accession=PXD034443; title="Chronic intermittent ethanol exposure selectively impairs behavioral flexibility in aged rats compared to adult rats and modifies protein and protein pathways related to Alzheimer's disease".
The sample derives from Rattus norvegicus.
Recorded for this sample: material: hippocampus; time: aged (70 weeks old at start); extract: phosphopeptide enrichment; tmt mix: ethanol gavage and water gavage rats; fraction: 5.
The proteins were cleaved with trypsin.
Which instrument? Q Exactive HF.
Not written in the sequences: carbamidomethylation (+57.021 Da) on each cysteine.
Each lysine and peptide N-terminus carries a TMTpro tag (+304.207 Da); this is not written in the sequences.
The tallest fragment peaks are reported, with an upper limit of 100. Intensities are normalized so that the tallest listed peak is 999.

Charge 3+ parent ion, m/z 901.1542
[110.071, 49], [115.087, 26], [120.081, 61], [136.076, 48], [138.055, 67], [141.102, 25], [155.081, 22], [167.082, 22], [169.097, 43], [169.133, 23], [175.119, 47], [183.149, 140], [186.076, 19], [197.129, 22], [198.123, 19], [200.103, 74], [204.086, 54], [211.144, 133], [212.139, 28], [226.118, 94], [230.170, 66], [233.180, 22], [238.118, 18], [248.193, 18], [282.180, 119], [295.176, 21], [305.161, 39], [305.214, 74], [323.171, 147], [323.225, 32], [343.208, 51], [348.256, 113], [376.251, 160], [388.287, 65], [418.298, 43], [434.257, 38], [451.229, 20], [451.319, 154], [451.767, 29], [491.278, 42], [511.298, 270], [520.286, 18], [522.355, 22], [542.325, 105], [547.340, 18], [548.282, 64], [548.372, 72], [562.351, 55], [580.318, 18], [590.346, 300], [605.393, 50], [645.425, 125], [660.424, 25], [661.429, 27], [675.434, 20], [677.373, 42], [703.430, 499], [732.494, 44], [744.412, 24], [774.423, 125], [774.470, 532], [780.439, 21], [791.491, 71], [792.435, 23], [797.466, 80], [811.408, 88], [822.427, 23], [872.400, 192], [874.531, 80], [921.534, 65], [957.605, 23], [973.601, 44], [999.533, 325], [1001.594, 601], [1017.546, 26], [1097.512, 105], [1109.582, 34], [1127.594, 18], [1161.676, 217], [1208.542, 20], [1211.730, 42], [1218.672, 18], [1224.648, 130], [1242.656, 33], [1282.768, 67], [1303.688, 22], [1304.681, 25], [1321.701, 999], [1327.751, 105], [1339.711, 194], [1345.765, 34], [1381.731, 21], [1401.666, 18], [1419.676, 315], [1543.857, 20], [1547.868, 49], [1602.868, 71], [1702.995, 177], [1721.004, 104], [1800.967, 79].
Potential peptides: {"EGVLAQVPLAPPQPGAPPS(ph)PAPAR": "99%"}
Mods: phosphorylation on S19
Molecular formula: C113[13C]7H195N30[15N]2O36P
Monoisotopic mass: 2700.4325 Da
Error: +3.1 ppm
Intensity explained: 64%
Bond coverage: 13 of 23
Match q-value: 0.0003
Precursor neutral mass: 2700.441 Da
Matched peaks:
141.102  int AP-CO
155.081  int PG
169.097  int AP
169.133  int VP-CO
175.119  y1
183.149  int PL-CO
197.129  int VP
198.123  int PQ-CO
200.103  int AQ
211.144  int PL
226.118  int PQ
282.180  int PLA
305.214  intact tag
323.171  int PPQ
343.208  y3
434.257  b1
451.229  int PQPGA
491.278  b2
511.298  y5
548.282  int PPQPGA
562.351  a3
580.318  y6-H3PO4
590.346  b3
675.434  a4
677.373  y7-H3PO4
703.430  b4
774.423  y8-H3PO4
774.470  b5
872.400  y8
973.601  a7
999.533  y11-H3PO4
1001.594  b7
1097.512  y11
1127.594  y12-H3PO4
1208.542  y12-NH3
1211.730  b9
1224.648  y13-H3PO4
1282.768  b10
1321.701  y14-H3PO4
1401.666  y14-H2O
1419.676  y14
1602.868  y17-H3PO4